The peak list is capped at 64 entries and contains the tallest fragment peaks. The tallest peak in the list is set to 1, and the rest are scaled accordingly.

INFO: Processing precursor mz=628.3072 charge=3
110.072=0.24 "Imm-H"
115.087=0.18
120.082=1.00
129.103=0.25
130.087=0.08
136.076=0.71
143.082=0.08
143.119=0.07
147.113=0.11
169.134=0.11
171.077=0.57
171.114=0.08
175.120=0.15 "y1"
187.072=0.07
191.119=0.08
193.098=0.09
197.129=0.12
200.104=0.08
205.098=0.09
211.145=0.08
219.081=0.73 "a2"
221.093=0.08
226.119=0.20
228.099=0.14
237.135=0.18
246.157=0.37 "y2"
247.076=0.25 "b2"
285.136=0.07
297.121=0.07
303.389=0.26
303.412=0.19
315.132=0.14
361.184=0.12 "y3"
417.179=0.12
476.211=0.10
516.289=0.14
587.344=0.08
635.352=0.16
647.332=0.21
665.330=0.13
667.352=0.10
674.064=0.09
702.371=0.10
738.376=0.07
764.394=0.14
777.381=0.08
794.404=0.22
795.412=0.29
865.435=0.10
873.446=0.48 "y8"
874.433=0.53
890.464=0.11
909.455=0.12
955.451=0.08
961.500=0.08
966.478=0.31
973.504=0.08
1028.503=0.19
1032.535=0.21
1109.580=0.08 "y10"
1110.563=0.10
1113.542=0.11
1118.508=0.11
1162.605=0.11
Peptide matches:
- DMEGLEVHVPSTINDAR [highly likely, 90%]
Modified residues: none
Mass error: +5.7 ppm
Matched intensity: 20%
Bond coverage: 6 of 16
Organism: Drosophila melanogaster

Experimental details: Biological source: Drosophila melanogaster. Proteins were cut into peptides with trypsin. Peptide fragmentation: HCD.